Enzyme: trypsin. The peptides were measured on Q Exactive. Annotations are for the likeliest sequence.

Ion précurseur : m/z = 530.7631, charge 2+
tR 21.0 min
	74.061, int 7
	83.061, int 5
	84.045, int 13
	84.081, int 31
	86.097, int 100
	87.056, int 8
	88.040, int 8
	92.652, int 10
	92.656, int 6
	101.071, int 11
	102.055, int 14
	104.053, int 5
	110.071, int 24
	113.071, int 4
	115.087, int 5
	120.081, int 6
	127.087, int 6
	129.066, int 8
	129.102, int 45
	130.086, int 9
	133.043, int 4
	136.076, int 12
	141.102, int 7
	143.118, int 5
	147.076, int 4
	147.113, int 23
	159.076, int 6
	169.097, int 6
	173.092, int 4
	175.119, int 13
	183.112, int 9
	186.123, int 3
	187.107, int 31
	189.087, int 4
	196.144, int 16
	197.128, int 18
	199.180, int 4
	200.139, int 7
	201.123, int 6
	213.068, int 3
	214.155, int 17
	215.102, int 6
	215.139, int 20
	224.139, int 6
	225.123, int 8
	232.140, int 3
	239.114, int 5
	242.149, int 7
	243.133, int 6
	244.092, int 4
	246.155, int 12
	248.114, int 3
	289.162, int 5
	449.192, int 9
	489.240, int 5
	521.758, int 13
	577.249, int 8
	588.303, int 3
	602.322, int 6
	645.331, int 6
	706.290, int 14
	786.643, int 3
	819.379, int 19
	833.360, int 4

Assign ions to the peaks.
175.119 is y1, 232.140 is y2, 289.162 is y3, 449.192 is y4, 577.249 is y5, 706.290 is y6, 819.379 is y7, 242.149 is b2, 224.139 is b2-H2O, 225.123 is b2-NH3, 101.071 is a1, 214.155 is a2, 521.758 is precursor-H2O 2+, 84.045 is E-H2O immonium, 86.097 is L/I immonium, 102.055 is E immonium, 133.043 is C(cam) immonium

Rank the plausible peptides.
#1 QIIEQC[Carbamidomethyl]GGR: very strong